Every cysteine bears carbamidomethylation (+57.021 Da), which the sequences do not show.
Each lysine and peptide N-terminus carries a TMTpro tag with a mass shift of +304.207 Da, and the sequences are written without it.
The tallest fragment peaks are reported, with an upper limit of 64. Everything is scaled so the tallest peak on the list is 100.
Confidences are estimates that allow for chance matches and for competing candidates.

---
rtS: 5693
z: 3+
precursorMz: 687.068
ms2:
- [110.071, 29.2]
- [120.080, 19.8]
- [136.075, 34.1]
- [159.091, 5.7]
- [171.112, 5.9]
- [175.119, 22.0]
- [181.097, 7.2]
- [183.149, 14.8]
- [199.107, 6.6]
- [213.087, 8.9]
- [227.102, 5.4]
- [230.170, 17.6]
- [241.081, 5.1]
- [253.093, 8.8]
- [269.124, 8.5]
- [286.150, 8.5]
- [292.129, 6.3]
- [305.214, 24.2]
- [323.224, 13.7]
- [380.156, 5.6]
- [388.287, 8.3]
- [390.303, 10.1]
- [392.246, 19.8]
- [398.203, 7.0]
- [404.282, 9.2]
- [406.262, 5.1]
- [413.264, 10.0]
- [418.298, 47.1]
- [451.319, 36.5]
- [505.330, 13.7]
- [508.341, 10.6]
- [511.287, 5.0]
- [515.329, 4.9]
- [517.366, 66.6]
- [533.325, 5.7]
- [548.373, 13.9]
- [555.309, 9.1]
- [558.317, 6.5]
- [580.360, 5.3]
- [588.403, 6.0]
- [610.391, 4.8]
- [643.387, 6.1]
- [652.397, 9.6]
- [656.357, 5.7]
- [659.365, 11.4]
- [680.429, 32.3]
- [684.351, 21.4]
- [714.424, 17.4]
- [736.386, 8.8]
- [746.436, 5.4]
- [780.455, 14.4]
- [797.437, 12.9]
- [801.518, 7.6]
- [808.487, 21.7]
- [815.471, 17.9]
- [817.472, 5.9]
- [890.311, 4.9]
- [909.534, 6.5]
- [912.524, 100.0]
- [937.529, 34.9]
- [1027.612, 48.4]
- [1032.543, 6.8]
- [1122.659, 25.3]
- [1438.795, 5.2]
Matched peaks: 175.119 (y(1)); 515.329 (y(4)); 643.387 (y(5)); 714.424 (y(6)); 815.471 (y(7)); 912.524 (y(8)); 1122.659 (y(10)); 418.298 (b(1)); 517.366 (b(2)); 680.429 (b(3)); 808.487 (b(4)); 937.529 (b(5)); 286.150 (y(2)-NH3); 390.303 (a(1)); 909.534 (a(5)); 171.112 (int. PT-CO); 181.097 (int. PT-H2O); 199.107 (int. PT); 227.102 (int. EP); 292.129 (int. YQ); 398.203 (int. PTAQ); 511.287 (int. PTAQL); 136.075 (Imm-Y); 305.214 (intact tag)
Possible sequences: {"LVYQEPIPTAQLVQR": 0.99}
PTMs: only the fixed ones
Formula: C88[13C]7H156N22[15N]2O26
Theoretical neutral mass: 2058.1798 Da
Share of listed intensity explained: 53%
Protein match: Proteasome subunit alpha type-2 (Psma2, P49722)
Organism: Mus musculus
Cleavage: one end was not made by the enzyme
Residues whose order the peaks leave open: P6-I7, L12-Q14

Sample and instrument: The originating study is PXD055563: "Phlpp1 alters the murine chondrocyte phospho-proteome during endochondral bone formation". The sample material stems from Mus musculus. Sample conditions: material: chondrocytes; extract: total protein (unenriched); fraction: 09. Digest: trypsin. The instrument in this experiment was Orbitrap Fusion Lumos.